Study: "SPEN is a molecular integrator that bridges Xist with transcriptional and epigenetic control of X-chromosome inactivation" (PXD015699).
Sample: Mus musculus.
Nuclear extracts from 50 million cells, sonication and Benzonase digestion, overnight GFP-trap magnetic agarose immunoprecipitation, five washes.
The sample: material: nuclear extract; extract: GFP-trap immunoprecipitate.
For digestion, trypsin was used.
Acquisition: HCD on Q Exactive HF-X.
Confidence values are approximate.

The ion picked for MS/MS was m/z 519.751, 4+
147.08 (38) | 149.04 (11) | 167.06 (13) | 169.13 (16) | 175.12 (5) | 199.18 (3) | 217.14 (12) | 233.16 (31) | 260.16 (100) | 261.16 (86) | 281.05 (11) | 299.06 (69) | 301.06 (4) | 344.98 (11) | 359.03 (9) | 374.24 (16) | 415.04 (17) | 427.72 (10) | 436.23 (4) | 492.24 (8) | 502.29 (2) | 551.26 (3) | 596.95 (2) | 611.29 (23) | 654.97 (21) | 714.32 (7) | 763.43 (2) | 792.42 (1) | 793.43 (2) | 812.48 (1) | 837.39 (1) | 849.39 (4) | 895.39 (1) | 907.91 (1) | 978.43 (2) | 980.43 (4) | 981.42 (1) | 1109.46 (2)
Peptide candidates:
- IMTFRPTMDEFRDFNR [near certain, 99%]
Molecular formula: C91H138N26O26S2; Bond coverage: 8 of 15; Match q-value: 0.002; Organism: Mus musculus; Measured neutral mass: 2074.975 Da
Peak identities: y1 at 175.12, a2 at 217.14, y6(2+) at 427.72, y3 at 436.23, y7(2+) at 492.24, y4 at 551.26, y14(3+) at 611.29, y15(3+) at 654.97, y11(2+) at 714.32